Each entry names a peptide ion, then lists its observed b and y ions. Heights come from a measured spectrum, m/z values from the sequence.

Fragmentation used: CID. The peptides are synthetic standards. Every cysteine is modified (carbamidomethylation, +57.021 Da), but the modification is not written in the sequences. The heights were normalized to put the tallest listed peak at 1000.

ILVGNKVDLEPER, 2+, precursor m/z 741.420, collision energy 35
227.175/44 b2+
326.244/44 b3+
383.265/67 b4+
401.214/378 y3+
429.222/44 y7++
493.269/44 y8++
497.308/44 b5+
530.257/178 y4+
541.316/44 b10++
550.291/89 y9++
578.801/133 y10++
625.403/133 b6+
628.336/1000 y11++
643.341/533 y5+
654.364/89 b12++
684.878/333 y12++
724.472/311 b7+
758.368/378 y6+
839.499/311 b8+
857.436/511 y7+
952.583/44 b9+
985.531/200 y8+
1081.625/289 b10+
1099.574/89 y9+
1156.596/244 y10+
1255.664/156 y11+
1307.721/111 b12+

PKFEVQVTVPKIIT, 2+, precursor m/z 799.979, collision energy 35
373.223/10 b3+
474.329/10 y4+
502.266/20 b4+
549.350/10 y10++
571.381/300 y5+
601.334/60 b5+
627.366/40 b11++
670.450/90 y6+
683.908/360 b12++
687.406/20 y12++
729.393/60 b6+
740.450/1000 b13++
751.453/40 y13++
771.497/150 y7+
828.461/120 b7+
870.566/50 y8+
929.509/80 b8+
998.624/60 y9+
1028.578/470 b9+
1097.693/40 y10+
1125.630/10 b10+
1226.735/20 y11+
1253.725/20 b11+
1366.809/30 b12+
1373.804/50 y12+

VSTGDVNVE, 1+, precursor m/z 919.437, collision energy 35
361.172/40 y3+
460.204/130 b5+
559.272/120 b6+
575.267/20 y5+
632.289/20 y6+
673.315/210 b7+
733.336/100 y7+
772.384/1000 b8+
820.368/50 y8+

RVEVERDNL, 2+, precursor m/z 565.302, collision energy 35
256.177/36 b2+
385.219/325 b3+
442.733/1000 b7++
484.288/96 b4+
499.754/217 b8++
517.273/157 y4+
613.330/241 b5+
646.315/24 y5+
745.384/193 y6+
874.427/72 y7+
973.495/108 y8+

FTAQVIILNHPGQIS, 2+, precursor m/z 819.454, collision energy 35
448.219/44 b4+
501.267/177 y5+
546.314/15 y10++
547.287/103 b5+
569.324/15 b10++
617.851/29 b11++
638.326/221 y6+
646.362/29 b12++
659.878/44 y12++
660.372/221 b6+
695.396/59 y13++
710.391/397 b13++
745.920/29 y14++
752.369/544 y7+
766.933/1000 b14++
773.456/294 b7+
865.453/485 y8+
886.540/162 b8+
978.537/397 y9+
1000.583/118 b9+
1091.621/412 y10+
1137.641/235 b10+
1190.689/118 y11+
1318.748/15 y12+
1419.774/15 b13+

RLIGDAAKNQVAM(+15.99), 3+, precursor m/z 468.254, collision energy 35
166.053/204 y1+
237.090/258 y2+
270.192/11 b2+
313.685/21 b6++
336.159/54 y3+
349.203/54 b7++
353.681/21 y6++
383.277/54 b3+
389.200/11 y7++
413.251/172 b8++
424.718/97 y8++
440.298/43 b4+
534.301/204 b10++
555.325/65 b5+
578.260/54 y5+
583.836/602 b11++
619.354/1000 b12++
626.362/108 b6+
697.399/161 b7+
706.355/75 y6+
777.392/21 y7+

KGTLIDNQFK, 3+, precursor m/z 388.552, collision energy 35
147.113/90 y1+
186.124/40 b2+
200.631/30 b4++
257.173/420 b5++
268.645/70 y4++
287.171/20 b3+
294.181/110 y2+
314.687/170 b6++
326.158/380 y5++
371.708/120 b7++
382.701/160 y6++
400.255/1000 b4+
422.240/50 y3+
435.738/80 b8++
509.272/150 b9++
513.340/210 b5+
518.277/100 y9++
536.283/200 y4+
628.366/50 b6+
651.310/780 y5+

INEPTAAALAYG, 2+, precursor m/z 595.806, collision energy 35
228.134/24 b2+
239.103/458 y2+
310.140/193 y3+
357.177/96 b3+
423.224/759 y4+
454.230/24 b4+
494.261/892 y5+
555.277/84 b5+
565.298/374 y6+
626.314/349 b6+
636.335/60 y7+
697.352/988 b7+
737.383/12 y8+
768.389/1000 b8+
834.436/120 y9+
881.473/349 b9+
952.510/855 b10+
963.478/12 y10+

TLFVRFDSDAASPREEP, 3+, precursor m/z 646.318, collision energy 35
215.139/60 b2+
314.158/30 y5++
357.674/60 y6++
362.207/20 b3+
393.193/40 y7++
428.712/20 y8++
461.276/10 b4+
486.225/10 y9++
530.257/40 y4+
541.269/50 b9++
576.788/180 b10++
587.255/20 y11++
612.306/210 b11++
617.377/30 b5+
627.310/430 y5+
655.822/40 b12++
660.789/10 y12++
714.342/410 y6+
738.839/30 y13++
764.445/10 b6+
782.399/20 b14++
785.379/200 y7+
788.374/110 y14++
846.921/50 b15++
856.416/40 y8+
861.908/1000 y15++
879.472/30 b7+
911.442/970 b16++
966.504/20 b8+
1081.531/40 b9+
1152.568/40 b10+
1223.605/30 b11+
1310.638/10 b12+

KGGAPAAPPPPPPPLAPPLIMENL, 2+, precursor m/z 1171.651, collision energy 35
482.272/30 b6+
506.228/10 y4+
553.309/410 b7+
619.312/20 y5+
650.362/50 b8+
708.904/40 b16++
747.415/50 b9+
757.430/20 b17++
829.449/30 y7+
844.468/60 b10+
862.498/50 b19++
919.040/120 b20++
926.502/1000 y8+
941.520/80 b11+
984.561/70 b21++
997.539/110 y9+
1038.573/50 b12+
1049.082/100 b22++
1106.103/230 b23++
1135.626/30 b13+
1207.676/20 y11+
1304.728/40 y12+
1345.763/150 b15+
1401.781/60 y13+
1416.800/1000 b16+
1498.834/50 y14+
1513.853/20 b17+
1595.887/100 y15+
1692.939/50 y16+
1723.989/30 b19+
1789.992/320 y17+
1837.073/20 b20+
1861.029/20 y18+